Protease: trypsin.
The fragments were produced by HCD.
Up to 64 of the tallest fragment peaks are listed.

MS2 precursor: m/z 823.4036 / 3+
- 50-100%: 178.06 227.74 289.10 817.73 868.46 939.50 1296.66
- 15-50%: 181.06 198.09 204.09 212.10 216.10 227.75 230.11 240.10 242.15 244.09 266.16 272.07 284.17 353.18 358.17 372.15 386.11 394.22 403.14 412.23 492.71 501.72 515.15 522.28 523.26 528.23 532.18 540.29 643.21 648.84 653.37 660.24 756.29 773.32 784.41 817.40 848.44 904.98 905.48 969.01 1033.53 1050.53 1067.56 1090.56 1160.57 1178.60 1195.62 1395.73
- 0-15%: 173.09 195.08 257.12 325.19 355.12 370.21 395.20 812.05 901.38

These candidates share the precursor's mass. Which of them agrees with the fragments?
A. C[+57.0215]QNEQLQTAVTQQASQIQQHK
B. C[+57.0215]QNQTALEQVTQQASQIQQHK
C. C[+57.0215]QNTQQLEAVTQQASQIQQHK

Option A. Matching the b and y ions to the spectrum gives 23 for A, 15 for B and 15 for C.

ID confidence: 99%
Explained peaks:
m/z 173.09: int TA
m/z 198.09: int SQ-H2O
m/z 212.10: int QT-H2O
m/z 216.10: int SQ
m/z 230.11: int QT
m/z 242.15: int QL
m/z 244.09: int NE
m/z 257.12: int QQ
m/z 266.16: y2-H2O
m/z 272.07: b2-NH3
m/z 284.17: y2
m/z 289.10: b2
m/z 358.17: int TQQ
m/z 370.21: int QLQ
m/z 372.15: int QNE
m/z 386.11: b3-NH3
m/z 394.22: y3-H2O
m/z 395.20: y3-NH3
m/z 403.14: b3
m/z 412.23: y3
m/z 515.15: b4-NH3
m/z 522.28: y4-H2O
m/z 523.26: y4-NH3
m/z 532.18: b4
m/z 540.29: y4
m/z 643.21: b5-NH3
m/z 648.84: y11²⁺
m/z 653.37: y5
m/z 660.24: b5
m/z 756.29: b6-NH3
m/z 773.32: b6
m/z 784.41: y14²⁺
m/z 817.40: precursor-H2O³⁺
m/z 817.73: precursor-NH3³⁺
m/z 848.44: y15²⁺
m/z 868.46: y7
m/z 901.38: b7
m/z 904.98: y16²⁺
m/z 905.48: y16²⁺ 13C
m/z 939.50: y8
m/z 969.01: y17²⁺
m/z 1033.53: y18²⁺
m/z 1050.53: y9-NH3
m/z 1067.56: y9
m/z 1090.56: y19²⁺
m/z 1178.60: y10-NH3
m/z 1195.62: y10
m/z 1296.66: y11
m/z 1395.73: y12